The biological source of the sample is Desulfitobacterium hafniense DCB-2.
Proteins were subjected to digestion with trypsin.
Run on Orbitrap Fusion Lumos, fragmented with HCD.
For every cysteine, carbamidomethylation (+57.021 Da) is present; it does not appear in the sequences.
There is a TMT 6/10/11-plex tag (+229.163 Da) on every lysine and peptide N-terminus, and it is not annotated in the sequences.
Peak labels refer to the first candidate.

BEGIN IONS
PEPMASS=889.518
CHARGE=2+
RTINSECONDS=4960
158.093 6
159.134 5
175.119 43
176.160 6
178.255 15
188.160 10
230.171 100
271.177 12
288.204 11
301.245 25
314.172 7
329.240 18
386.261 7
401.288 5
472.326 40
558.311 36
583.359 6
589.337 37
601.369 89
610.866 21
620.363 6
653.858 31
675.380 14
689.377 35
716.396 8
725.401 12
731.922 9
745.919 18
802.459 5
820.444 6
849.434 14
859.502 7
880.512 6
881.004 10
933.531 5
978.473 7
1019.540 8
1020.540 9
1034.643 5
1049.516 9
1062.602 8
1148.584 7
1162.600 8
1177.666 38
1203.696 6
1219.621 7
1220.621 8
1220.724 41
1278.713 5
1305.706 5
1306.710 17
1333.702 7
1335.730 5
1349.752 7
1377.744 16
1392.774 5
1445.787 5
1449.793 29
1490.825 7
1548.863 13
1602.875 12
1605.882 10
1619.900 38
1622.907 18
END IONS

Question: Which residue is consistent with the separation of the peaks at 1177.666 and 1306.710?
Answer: Observed 129.044, residue mass 129.043, matched to glutamate (E).

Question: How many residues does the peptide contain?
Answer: The peptide is 12 residues long.

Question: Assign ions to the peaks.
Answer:
m/z 158.09: y1-NH3+
m/z 175.12: y1+
m/z 230.17: whole tag
m/z 271.18: y2-NH3+
m/z 288.20: y2+
m/z 301.25: a1+
m/z 314.17: internal EAI
m/z 329.24: b1+
m/z 386.26: b2+
m/z 401.29: y3+
m/z 472.33: y4+
m/z 558.31: b4+
m/z 583.36: y5-H2O+
m/z 589.34: b7++
m/z 601.37: y5+
m/z 610.87: y8++
m/z 620.36: internal DKF
m/z 653.86: b8++
m/z 689.38: b9++
m/z 716.40: y6+
m/z 725.40: y11++
m/z 745.92: b10++
m/z 802.46: b11++
m/z 880.51: parent-H2O++
m/z 881.00: parent-NH3++
m/z 1177.67: b7+
m/z 1203.70: y8-NH3+
m/z 1220.72: y8+
m/z 1278.71: a8+
m/z 1306.71: b8+
m/z 1349.75: a9+
m/z 1377.74: b9+
m/z 1392.77: y10+
m/z 1449.79: y11+
m/z 1490.83: b10+

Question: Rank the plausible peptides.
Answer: VGGDKFDEAIIR
Reliability: very strong, 99%
Not ruled out: none close

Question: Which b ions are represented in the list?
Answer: b1, b2, b4, b7, b8, b9, b10 and b11.

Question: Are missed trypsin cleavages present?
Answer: 1, C-terminal to K5.

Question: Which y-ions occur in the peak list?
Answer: y1, y2, y3, y4, y5, y6, y8, y10 and y11.